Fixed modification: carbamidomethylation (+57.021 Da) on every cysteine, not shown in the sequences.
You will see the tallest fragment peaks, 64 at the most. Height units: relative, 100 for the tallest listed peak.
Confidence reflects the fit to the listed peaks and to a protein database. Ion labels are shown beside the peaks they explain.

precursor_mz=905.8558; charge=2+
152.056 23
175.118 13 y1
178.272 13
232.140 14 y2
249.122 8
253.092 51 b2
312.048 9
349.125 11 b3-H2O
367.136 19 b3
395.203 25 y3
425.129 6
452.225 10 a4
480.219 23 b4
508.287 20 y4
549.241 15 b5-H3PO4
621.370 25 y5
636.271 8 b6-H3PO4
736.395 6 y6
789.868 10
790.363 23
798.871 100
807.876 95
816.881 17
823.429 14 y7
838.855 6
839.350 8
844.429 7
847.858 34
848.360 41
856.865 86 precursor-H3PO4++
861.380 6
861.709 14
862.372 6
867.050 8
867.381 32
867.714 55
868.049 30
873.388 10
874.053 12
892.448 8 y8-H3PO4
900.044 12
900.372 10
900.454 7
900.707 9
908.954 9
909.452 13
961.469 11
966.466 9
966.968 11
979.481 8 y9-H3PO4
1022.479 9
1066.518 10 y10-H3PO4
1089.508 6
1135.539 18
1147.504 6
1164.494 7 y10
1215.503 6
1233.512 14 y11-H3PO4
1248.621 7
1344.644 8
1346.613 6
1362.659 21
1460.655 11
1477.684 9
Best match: HDNLS(+79.97)SSS(+79.97)SDIIYGR, 0.75 / HDNLS(+79.97)SS(+79.97)SSDIIYGR, 0.15
The peaks do not settle the modification site.
Observed mass: 1809.697 Da

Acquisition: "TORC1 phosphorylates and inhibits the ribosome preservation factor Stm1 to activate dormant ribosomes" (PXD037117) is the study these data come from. The study's record names Saccharomyces cerevisiae and Homo sapiens. Acquisition was done on Orbitrap Fusion Lumos.